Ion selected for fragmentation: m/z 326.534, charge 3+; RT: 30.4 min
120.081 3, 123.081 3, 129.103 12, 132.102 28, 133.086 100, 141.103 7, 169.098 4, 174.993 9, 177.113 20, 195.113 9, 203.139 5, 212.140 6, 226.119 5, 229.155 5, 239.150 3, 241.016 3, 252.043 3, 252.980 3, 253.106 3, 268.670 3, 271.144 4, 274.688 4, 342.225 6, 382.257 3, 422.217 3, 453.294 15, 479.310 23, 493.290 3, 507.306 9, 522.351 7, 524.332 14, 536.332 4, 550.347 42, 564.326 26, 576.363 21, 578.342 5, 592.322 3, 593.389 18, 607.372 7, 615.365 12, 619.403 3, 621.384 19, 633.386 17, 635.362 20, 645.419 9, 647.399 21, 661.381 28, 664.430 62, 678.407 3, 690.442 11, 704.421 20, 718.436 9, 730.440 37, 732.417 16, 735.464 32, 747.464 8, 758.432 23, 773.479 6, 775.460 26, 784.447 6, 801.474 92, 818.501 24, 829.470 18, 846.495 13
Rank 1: APRKPPQAL (probable, 95%)
Molecular formula: C44H76N14O11 | Calculated mass: 976.5818 Da | Protein: Rhotekin (RTKN, Q9BST9) | Measured neutral mass: 976.580 Da | Order not shown by the fragments: A1-P2, R3-K4
Peak assignments: 132.102 = y1, 141.103 = a2, 169.098 = b2, 203.139 = y2, 382.257 = PRK internal, 453.294 = b4, 479.310 = PRKP internal, 522.351 = a5, 550.347 = b5, 576.363 = PRKPP internal, 619.403 = a6, 647.399 = b6, 704.421 = PRKPPQ internal, 747.464 = a7, 758.432 = b7-NH3, 775.460 = b7, 818.501 = a8, 829.470 = b8-NH3, 846.495 = b8

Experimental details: The sample was sourced from Homo sapiens. Recorded for this sample: material: lung tumor tissue; clinical group: non-small cell lung carcinoma; extract: MHC class I immunoprecipitation (W6/32), eluted peptides. The experiment did not involve protease digestion of the sample. Acquisition instrument: orbitrap.